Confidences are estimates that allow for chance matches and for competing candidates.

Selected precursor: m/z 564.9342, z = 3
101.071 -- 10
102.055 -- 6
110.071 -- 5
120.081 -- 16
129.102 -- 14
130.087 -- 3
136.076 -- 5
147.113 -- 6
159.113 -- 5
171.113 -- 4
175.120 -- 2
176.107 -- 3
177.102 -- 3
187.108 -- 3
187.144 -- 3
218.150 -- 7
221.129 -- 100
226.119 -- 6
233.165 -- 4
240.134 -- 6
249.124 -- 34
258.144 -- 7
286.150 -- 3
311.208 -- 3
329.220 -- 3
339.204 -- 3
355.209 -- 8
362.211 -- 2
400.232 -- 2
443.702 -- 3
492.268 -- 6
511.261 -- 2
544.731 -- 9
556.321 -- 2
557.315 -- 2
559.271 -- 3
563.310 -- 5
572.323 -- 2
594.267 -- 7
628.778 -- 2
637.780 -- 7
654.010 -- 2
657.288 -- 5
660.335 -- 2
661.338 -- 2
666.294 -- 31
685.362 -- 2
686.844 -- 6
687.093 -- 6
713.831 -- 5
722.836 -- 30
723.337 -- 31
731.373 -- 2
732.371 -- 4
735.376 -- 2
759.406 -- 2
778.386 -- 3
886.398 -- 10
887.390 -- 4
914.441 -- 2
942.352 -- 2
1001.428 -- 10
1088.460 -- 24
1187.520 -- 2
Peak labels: y1 +K 147.113, y2 +A 218.150, y3 +H 355.209, y4 +H 492.268, y5 +A 563.310, y6 +C(cam) 723.337, y7 +Y 886.398, y7(2+) 443.702, y8 +D 1001.428, y9 +S 1088.460, y9(2+) 544.731, y10 +V 1187.520, y10(2+) 594.267, y11(2+) +S 637.780, y12(2+) +G 666.294, y13(2+) +L 722.836, b2 +TF 249.124, b3 +L 362.211, y1-18 129.102, y1-17 130.087, y11-18(2+) 628.778, y12-18(2+) 657.288, y13-18(2+) 713.831, a2 221.129, internal-SV-28 159.113, internal-LG 171.113, internal-SV 187.108, internal-LGS-18 240.134, internal-LGS 258.144, imm H 110.071, imm F 120.081, imm Y 136.076
Interpretation: TFLGSVSDYC(cam)AHHAK - 99%
Mods: carbamidomethylation on C10
Elemental formula: C74H109N21O23S
Explained intensity: 80%
Bonds covered: 13 of 14
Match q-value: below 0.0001
Observed mass: 1691.781 Da

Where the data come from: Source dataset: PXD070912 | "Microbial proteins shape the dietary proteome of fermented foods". Sample conditions: material: tempeh; extract: SDS lysate, S-Trap tryptic peptides. Digested with trypsin. Run on Orbitrap Exploris 480, fragmented with HCD.